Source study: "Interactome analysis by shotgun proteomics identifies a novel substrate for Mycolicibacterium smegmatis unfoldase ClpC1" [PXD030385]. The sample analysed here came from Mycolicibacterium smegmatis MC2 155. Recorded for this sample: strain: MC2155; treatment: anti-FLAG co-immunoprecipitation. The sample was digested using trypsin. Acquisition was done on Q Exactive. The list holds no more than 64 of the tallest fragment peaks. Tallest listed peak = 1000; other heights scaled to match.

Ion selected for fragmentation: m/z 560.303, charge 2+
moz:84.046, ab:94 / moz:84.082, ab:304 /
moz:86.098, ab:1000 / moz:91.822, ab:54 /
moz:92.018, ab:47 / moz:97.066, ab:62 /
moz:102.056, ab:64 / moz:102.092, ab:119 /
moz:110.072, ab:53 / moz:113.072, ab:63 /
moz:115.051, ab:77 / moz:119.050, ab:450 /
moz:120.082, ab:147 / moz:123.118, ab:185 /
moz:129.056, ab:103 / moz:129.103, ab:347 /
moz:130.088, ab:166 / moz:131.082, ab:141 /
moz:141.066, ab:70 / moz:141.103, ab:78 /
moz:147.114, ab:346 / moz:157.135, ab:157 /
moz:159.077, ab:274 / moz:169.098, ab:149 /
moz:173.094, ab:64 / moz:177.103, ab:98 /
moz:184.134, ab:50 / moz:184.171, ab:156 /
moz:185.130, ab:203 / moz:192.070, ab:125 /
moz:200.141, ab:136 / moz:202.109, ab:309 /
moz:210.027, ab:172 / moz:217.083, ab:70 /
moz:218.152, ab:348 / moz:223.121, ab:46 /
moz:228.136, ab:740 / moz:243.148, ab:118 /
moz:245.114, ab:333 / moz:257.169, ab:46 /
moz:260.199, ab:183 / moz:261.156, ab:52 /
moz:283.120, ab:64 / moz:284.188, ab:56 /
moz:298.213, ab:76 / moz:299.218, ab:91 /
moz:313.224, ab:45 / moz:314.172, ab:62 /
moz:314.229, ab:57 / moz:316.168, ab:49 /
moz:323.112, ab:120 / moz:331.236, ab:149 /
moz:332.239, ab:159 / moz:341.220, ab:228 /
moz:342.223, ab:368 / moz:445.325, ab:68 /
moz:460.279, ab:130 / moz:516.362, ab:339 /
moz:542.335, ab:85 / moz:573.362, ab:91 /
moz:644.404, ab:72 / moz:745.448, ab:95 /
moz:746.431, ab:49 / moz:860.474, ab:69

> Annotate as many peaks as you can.
84.046: imm. E-H2O | 84.082: imm. K-NH3 | 86.098: imm. L/I | 102.056: imm. E | 129.103: y(1)-H2O | 130.088: y(1)-NH3 | 131.082: a(2) | 141.066: b(2)-H2O | 147.114: y(1) | 159.077: b(2) | 260.199: y(2) | 314.172: int(IAE) | 460.279: y(4) | 573.362: y(5) | 644.404: y(6) | 745.448: y(7) | 860.474: y(8)

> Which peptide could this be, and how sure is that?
{"TGTDTAIAELK": 0.99}